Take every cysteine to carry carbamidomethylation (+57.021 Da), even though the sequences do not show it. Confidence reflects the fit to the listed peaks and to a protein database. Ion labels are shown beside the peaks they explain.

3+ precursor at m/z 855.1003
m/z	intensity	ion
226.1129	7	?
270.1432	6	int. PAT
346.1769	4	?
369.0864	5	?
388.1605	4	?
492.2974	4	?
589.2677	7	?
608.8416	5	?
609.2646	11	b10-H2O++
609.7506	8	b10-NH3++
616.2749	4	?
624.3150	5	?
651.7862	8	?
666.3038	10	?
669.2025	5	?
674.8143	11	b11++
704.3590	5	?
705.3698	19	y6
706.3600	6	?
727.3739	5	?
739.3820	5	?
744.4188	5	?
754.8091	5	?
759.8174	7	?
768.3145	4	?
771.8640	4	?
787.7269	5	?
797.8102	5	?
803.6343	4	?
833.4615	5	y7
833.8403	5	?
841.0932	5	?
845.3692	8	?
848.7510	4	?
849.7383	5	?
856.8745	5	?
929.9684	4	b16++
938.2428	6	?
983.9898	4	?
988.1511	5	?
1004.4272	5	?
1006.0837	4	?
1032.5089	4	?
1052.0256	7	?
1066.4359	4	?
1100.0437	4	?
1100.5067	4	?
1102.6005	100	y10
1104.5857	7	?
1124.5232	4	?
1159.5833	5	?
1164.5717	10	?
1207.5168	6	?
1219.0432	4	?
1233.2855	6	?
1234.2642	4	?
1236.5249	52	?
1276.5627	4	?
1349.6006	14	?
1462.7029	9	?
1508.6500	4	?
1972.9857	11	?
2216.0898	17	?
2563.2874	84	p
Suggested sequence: GKHCNTWSYTLIPATKPGQFTR
Confidence: uncertain

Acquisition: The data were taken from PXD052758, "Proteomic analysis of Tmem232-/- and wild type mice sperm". Taxonomy: Mus musculus. Proteolytic enzyme: trypsin. Source instrument: timsTOF Pro. Charge deconvolution was applied to those fragments whose charge was readable.